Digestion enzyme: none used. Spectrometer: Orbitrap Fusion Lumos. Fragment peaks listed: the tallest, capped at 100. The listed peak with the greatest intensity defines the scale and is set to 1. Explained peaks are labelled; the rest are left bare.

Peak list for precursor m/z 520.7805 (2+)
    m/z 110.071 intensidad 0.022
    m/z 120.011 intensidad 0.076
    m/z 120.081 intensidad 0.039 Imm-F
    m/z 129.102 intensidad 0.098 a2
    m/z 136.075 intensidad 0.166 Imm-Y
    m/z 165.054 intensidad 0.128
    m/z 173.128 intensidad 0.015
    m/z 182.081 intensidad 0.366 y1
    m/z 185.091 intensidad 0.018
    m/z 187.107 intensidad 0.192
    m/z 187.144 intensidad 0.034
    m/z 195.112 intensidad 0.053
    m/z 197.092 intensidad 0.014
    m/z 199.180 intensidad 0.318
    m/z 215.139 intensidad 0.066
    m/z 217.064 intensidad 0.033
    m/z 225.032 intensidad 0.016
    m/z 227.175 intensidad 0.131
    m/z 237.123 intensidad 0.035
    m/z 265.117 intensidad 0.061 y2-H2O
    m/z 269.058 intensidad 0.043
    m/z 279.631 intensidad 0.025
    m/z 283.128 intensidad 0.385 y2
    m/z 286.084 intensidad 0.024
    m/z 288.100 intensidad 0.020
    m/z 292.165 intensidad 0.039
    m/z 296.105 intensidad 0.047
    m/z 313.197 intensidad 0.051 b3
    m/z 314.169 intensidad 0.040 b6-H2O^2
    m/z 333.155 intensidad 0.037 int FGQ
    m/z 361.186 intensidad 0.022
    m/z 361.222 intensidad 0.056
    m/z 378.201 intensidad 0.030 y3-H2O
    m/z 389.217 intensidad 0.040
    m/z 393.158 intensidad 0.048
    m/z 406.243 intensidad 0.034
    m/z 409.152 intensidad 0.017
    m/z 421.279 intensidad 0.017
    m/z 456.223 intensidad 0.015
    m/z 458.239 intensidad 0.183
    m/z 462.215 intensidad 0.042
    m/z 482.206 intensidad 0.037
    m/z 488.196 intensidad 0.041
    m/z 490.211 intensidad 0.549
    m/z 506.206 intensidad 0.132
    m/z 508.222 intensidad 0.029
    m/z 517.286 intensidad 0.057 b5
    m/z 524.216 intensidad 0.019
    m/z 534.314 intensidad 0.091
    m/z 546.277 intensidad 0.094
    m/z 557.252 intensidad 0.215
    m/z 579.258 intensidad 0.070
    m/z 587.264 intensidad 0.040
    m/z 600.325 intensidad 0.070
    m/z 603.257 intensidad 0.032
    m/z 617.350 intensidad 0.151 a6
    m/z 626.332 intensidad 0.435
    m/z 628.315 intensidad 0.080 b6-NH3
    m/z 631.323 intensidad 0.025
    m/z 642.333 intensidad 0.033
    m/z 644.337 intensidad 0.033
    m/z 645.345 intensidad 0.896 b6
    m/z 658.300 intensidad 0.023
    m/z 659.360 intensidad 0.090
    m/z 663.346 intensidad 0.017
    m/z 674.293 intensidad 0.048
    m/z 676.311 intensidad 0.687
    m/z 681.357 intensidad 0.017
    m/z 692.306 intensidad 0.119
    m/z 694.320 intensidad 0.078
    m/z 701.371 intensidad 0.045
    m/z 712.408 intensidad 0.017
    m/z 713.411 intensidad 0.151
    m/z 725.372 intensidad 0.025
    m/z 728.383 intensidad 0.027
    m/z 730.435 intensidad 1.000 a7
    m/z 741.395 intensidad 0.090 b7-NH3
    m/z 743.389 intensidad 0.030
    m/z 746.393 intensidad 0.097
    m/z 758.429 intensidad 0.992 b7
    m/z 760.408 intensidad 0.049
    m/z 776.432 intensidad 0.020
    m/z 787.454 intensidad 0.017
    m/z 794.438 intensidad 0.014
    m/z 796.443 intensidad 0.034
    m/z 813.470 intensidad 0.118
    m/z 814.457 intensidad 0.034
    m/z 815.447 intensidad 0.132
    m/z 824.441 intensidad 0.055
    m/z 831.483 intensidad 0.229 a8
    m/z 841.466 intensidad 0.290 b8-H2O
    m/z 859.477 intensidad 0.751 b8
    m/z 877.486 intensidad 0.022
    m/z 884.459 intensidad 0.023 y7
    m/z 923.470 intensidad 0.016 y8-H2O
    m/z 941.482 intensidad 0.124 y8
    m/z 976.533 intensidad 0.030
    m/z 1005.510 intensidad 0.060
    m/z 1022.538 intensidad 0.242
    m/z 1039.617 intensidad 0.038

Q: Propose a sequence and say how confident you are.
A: VGRFGQLTY
Assignment confidence: 0.99
Also possible: none close

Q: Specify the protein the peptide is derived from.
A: Elongation factor G, mitochondrial (GFM1, Q96RP9, Homo sapiens), residues 362 to 370.

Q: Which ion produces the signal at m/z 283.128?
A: The ion y2 accounts for m/z 283.128: the last 2 residues (TY), charge 1+.